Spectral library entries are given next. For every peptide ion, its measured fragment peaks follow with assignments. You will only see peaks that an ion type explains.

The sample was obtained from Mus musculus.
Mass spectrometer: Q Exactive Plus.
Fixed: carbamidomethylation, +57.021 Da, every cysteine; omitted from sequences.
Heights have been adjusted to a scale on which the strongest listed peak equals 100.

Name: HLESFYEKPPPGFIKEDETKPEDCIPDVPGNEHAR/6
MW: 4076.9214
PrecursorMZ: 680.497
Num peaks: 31
312.155 11 PDV internal
342.128 6 PED internal
362.181 4 b3-H2O
364.513 4 y10+++
380.193 4 b3
382.178 7 y7-NH3++
383.215 9 y3
390.690 89 y7++
440.225 7 y8++
512.257 6 y4
546.264 13 y10++
566.277 7 b9++
596.275 5 b5-H2O
614.290 11 b5
626.298 11 y5
683.320 32 y6
691.844 4 b12++
749.362 5 a6
763.349 6 y7-NH3
765.375 10 b13++
777.357 13 b6
780.374 100 y7
791.738 4 b20+++
821.914 8 b14++
906.398 26 b7
958.783 8 b24+++
994.471 6 y9
996.479 10 b25+++
1034.492 17 b8
1067.172 6 b27+++
1091.518 17 y10
Estimated probability: 0.99